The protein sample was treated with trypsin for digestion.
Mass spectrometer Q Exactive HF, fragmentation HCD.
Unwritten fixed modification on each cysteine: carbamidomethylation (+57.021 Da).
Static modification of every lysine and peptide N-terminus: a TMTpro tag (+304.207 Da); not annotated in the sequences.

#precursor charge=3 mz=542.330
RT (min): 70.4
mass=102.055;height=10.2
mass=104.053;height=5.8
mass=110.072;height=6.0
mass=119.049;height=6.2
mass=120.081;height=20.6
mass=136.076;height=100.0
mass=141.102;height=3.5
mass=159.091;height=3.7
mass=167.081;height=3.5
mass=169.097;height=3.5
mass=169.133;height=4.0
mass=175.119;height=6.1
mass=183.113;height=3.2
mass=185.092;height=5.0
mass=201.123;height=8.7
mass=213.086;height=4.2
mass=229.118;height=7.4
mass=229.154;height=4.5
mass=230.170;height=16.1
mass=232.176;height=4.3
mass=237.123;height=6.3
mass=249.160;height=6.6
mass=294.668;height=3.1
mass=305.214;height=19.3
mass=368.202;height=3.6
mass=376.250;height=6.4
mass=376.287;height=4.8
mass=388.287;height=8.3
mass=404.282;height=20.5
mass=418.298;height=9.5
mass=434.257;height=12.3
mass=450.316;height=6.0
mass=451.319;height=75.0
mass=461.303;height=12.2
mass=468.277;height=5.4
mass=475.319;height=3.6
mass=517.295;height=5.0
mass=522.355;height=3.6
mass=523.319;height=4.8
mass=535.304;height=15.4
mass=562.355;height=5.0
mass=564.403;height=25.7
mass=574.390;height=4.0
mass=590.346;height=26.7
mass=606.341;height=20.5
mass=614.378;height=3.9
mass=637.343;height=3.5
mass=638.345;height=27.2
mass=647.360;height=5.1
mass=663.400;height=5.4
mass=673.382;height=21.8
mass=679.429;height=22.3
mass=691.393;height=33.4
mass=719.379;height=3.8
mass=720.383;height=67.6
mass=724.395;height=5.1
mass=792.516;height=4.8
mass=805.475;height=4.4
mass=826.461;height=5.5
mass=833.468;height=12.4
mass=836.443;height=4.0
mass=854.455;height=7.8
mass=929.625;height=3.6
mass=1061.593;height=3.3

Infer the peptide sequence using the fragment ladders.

With a charge of 3+, the precursor at m/z 542.330 amounts to 1623.968 Da as a neutral molecule.

Series: y; read from: C-terminus; start: water plus a proton (19.018):
y1 451.319: +432.301 = K(+304.21)
y2 564.403: +113.084 = L/I
y3 679.429: +115.026 = D
y4 792.516: +113.087 = L/I
Remainder from the last y ion to MH+: 832.46 = unidentified residues

b fragments, read from the N-terminus, starting with one proton (1.007):
b1 434.257: +433.250 = E with the terminal +304.21
b2 535.304: +101.047 = T
b3 606.341: +71.037 = A
b4 720.383: +114.042 = N
b5 833.468: +113.085 = L/I

The matched peptide reads ETANLLDIK and has a calculated mass of 1623.969 Da. The mass differences alone cannot distinguish L from I.

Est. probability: 99%
Assigned peaks: 451.319: y(1), 564.403: y(2), 679.429: y(3), 792.516: y(4), 434.257: b(1), 535.304: b(2), 606.341: b(3), 720.383: b(4), 833.468: b(5), 517.295: b(2)-H2O, 805.475: a(5), 102.055: imm(E), 305.214: intact tag